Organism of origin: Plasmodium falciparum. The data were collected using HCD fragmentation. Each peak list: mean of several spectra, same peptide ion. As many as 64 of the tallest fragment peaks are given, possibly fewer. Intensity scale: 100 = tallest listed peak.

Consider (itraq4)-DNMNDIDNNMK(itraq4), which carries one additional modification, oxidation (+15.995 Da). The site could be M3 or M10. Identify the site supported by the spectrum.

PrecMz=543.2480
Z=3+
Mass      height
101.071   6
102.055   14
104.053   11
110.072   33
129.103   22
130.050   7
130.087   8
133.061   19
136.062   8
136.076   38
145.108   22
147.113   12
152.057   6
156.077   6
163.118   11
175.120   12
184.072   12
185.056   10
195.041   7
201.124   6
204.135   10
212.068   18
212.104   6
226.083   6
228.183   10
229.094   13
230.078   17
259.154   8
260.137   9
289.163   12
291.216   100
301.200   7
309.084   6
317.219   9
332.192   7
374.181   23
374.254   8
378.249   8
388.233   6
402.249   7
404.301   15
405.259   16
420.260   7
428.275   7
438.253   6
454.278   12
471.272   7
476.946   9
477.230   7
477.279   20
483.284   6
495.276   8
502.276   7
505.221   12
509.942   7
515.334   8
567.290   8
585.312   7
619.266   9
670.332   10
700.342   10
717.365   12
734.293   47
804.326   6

Take y_2 at 438.253, b_3 at 505.221 and b_5 at 734.293: this evidence fits M10 and not M3. The peptide is (itraq4)-DNMNDIDNNM(ox)K(itraq4); the site is M10.

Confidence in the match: confident
Labelled peaks: [(104.053, "immonium M"), (145.108, "intact tag"), (260.137, "b_1"), (291.216, "y_1"), (374.181, "b_2"), (374.254, "y_2-CH4SO"), (438.253, "y_2"), (477.230, "a_3"), (505.221, "b_3"), (619.266, "b_4"), (717.365, "y_5-CH4SO"), (734.293, "b_5")]